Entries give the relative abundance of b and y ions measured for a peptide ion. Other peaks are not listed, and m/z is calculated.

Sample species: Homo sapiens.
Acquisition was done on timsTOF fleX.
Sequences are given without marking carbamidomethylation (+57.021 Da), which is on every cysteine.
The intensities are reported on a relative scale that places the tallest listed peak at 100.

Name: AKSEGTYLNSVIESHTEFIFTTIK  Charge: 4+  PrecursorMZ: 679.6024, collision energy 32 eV
832.948 53 y14(2+)
850.430 30 b8
869.513 54 y7
876.464 73 y15(2+)
933.486 100 y16(2+)
964.473 70 b9
997.479 14 b18(2+)
1150.594 60 y20(2+)

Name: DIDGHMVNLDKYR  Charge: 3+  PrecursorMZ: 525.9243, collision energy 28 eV
674.327 80 y11(2+)
701.327 70 b12(2+)
768.334 13 b7
808.431 83 y6
882.377 45 b8
907.500 100 y7
995.461 12 b9
1038.540 90 y8
1110.488 28 b10

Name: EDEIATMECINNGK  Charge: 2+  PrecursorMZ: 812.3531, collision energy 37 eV
659.288 61 b6
790.329 33 b7
834.377 80 y7
965.418 94 y8
1066.466 100 y9
1079.402 35 b9
1137.503 75 y10

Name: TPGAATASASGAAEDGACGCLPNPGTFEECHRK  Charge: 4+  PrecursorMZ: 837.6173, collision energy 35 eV
792.883 47 y13(2+)
858.389 22 y6
872.411 17 b11
872.898 38 y14(2+)
901.409 82 y15(2+)
943.448 100 b12
981.424 43 y16(2+)
1014.485 23 b13
1016.943 34 y17(2+)
1045.454 38 y18(2+)
1102.967 38 y19(2+)
1143.528 47 b14
1167.488 24 y20(2+)
1258.555 8 b15

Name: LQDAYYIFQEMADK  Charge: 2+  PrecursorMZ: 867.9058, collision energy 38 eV
867.425 58 b7
868.387 100 y7
981.471 36 y8
1014.493 40 b8
1144.534 29 y9

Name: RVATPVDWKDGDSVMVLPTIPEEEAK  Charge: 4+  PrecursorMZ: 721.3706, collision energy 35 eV
714.349 17 b13(2+)
815.415 31 y7
829.404 5 b15(2+)
878.938 29 b16(2+)
915.445 6 y17(2+)
916.462 5 y8
925.489 21 b8
935.480 5 b17(2+)
979.493 42 y18(2+)
1013.515 100 y9
1034.530 21 b19(2+)
1053.584 12 b9
1126.599 15 y10
1225.667 13 y11

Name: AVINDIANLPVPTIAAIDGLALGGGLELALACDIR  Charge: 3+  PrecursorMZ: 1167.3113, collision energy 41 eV
907.477 13 y18(2+)
924.515 33 b9
931.503 13 y8
1021.568 48 b10
1060.546 69 y9
1120.636 100 b11
1190.649 65 y24(2+)
1288.709 65 y26(2+)

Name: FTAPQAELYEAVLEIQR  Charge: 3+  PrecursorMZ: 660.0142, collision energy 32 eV
745.352 16 b7
828.494 34 y7
858.436 100 b8
865.460 34 y15(2+)
957.536 71 y8
1021.499 94 b9
1120.600 35 y9

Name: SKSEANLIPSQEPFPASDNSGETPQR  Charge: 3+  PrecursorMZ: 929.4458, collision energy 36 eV
751.847 100 y14(2+)
774.374 38 y7
843.457 72 b8
888.417 23 y8
940.510 82 b9
949.960 77 b18(2+)
972.440 95 y18(2+)
1003.444 82 y9
1027.542 37 b10
1028.982 78 y19(2+)
1050.498 43 b20(2+)
1085.524 98 y20(2+)
1090.476 92 y10
1142.546 75 y21(2+)
1155.600 42 b11

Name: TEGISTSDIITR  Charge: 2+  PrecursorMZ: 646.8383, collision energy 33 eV
704.394 44 y6
805.441 56 y7
892.473 18 y8
1005.557 96 y9
1017.510 13 b10
1062.579 100 y10

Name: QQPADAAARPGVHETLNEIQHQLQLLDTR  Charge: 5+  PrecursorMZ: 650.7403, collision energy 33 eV
650.331 17 b13(2+)
682.315 43 b7
682.886 46 y11(2+)
858.504 51 y7
986.563 100 y8
1044.545 21 y17(2+)
1123.622 79 y9

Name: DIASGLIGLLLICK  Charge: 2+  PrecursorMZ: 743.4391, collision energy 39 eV
840.483 17 b9
929.585 96 y8
953.567 51 b10
1042.669 44 y9
1066.651 82 b11
1099.691 100 y10
1186.723 39 y11

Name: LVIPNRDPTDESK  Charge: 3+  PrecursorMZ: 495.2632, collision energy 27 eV
474.225 100 y8(2+)
579.773 55 y10(2+)
791.342 43 y7
947.443 18 y8
1061.486 70 y9